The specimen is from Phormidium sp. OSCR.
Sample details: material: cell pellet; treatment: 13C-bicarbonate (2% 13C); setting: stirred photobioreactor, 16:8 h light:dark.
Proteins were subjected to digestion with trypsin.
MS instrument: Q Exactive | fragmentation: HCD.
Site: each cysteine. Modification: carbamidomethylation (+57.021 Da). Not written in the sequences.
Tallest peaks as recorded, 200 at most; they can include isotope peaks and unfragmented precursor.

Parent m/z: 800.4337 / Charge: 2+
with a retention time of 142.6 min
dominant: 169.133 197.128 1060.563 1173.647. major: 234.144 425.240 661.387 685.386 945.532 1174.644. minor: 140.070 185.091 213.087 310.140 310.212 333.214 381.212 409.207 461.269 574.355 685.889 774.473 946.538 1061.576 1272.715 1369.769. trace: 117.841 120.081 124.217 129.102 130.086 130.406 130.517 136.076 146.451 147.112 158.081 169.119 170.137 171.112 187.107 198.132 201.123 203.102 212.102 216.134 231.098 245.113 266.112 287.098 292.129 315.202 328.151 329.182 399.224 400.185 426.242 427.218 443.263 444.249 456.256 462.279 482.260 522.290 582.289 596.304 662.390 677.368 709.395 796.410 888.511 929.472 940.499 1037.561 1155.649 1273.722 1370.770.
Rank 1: ETPVLDGNISLQVSK
Match confidence: confident, 99%
Modified residues: none
Calculated monoisotopic mass: 1598.8516 Da
Precursor error: +0.8 ppm
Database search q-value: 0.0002
Residues the ladder does not order: E1-T2
Assigned peaks: y1-18 129.102, y1-17 130.086, y1 147.112, int. PV-28 169.133, int. PV-28 M+1 170.137, int. VS 187.107, int. PV 197.128, int. PV M+1 198.132, int. IS 201.123, a2 203.102, b2-18 213.087, y2-18 216.134, b2 231.098, y2 234.144, int. DGN 287.098, b3-18 310.140, int. PVL 310.212, y3-18 315.202, b3 328.151, int. SLQ 329.182, y3 333.214, a4 399.224, int. LDGN 400.185, b4-18 409.207, int. PVLD 425.240, int. PVLD M+1 426.242, b4 427.218, y4-18 443.263, y4-17 444.249, y4 461.269, int. PVLDG 482.260, b5-18 522.290, y5 574.355, int. PVLDGN 596.304, y6 661.387, y6 M+1 662.390, y13(2+) 685.386, y13(2+) M+1 685.889, y7 774.473, y8 888.511, y9 945.532, y9 M+1 946.538, y10 1060.563, y11 1173.647, y11 M+1 1174.644, y12 1272.715, y12 M+1 1273.722, y13 1369.769, y13 M+1 1370.770